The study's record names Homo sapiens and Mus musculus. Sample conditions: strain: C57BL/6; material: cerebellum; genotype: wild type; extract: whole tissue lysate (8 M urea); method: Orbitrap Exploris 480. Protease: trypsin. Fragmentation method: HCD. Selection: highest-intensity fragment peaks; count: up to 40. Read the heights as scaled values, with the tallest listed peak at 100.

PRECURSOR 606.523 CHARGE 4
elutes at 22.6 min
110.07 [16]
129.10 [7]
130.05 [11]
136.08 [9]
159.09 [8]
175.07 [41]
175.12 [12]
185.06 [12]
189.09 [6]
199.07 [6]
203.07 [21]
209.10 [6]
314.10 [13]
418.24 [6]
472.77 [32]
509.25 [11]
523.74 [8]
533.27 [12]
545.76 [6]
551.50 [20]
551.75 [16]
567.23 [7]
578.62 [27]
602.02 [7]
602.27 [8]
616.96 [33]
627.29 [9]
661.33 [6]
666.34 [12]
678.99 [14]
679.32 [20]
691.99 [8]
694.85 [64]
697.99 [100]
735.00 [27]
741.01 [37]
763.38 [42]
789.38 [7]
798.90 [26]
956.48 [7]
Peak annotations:
ion	m/z
y1 +R	175.12
y9 2+	472.77
y14 2+	666.34
y15 2+ +G	694.85
y16 2+ +H	763.38
y16 3+	509.25
y17 2+ +A	798.90
y18 3+ +H	578.62
y19 3+ +D	616.96
y20 3+ +W	678.99
y21 3+ +G	697.99
y21 4+	523.74
y22 3+ +E	741.01
b2 +DS	203.07
b2-H2O	185.06
b3-H2O	314.10
a2	175.07
prec-H2O 4+	602.02
prec-NH3 4+	602.27
int(TS)	189.09
int(HA)	209.10
imm(H)	110.07
imm(W)	159.09
y20 3+ M+1	679.32
Interpretation: DSEGWDHAHGGGTGDTSRSPAGLR [90%]
Modifications: none
Formula: C98H147N35O38
Calculated mass: 2422.0646 Da
Matched intensity: 78%
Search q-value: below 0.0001
Protein: Rabphilin-3A (Rph3a, P47708)
Residues: 244-267
Protein's organism: Mus musculus
Observed mass: 2422.063 Da
Order not fixed by the main ion series: D1-S2, G11-D15, T16-L23
Apparently also in the isolation window: RM[Oxidation]TSHPVHQYYLTGAQDGSVR (4+), giving y4 418.24, y5 533.27, y6 661.33, y8 789.38